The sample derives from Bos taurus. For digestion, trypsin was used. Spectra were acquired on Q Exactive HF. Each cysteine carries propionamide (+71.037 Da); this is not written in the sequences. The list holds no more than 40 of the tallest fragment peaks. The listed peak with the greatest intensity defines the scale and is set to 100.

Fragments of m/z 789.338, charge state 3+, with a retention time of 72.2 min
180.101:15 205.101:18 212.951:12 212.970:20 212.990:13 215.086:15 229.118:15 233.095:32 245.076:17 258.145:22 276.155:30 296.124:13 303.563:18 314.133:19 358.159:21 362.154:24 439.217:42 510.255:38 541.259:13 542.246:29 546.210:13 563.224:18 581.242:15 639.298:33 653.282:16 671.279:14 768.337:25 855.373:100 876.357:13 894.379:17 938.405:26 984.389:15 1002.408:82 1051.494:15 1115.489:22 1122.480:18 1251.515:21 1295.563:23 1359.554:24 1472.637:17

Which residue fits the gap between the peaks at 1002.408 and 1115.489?
Observed 113.081, residue mass 113.084, matched to leucine or isoleucine (L/I).

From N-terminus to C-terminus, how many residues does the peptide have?
The peptide has 20 residues.

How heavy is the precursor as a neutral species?
Result 2364.992 Da; calc: (m/z − 1.00728) × 3.

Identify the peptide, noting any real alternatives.
#1 MTFSNPSELDELM(+15.99)SEEAYEK, 99%

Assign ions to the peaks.
ion	m/z
a2	205.101
b2-H2O	215.086
internal-LD	229.118
b2	233.095
internal-DE	245.076
y2-H2O	258.145
y2	276.155
internal-PSE-H2O	296.124
internal-PSE	314.133
internal-ELD	358.159
b3-H2O	362.154
y3	439.217
y4	510.255
internal-PSELD	542.246
b5-H2O	563.224
b5	581.242
y5	639.298
y11-H2O²⁺	671.279
y6	768.337
y7	855.373
b8-H2O	876.357
y8-CH4SO	938.405
y8-H2O	984.389
y8	1002.408
y9-CH4SO	1051.494
y9	1115.489
b10	1122.480
b11	1251.515
y11-CH4SO	1295.563
y11	1359.554
y12	1472.637

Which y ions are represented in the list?
y2, y3, y4, y5, y6, y7, y8, y9, y11 and y12.

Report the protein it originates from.
Glycine cleavage system H protein, mitochondrial (GCSH, P20821), residues 147 to 166 (not unique: other genes encoding it, 2).

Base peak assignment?
Peak at m/z 855.373, assigned y7: the last 7 residues (SEEAYEK), charge 1+.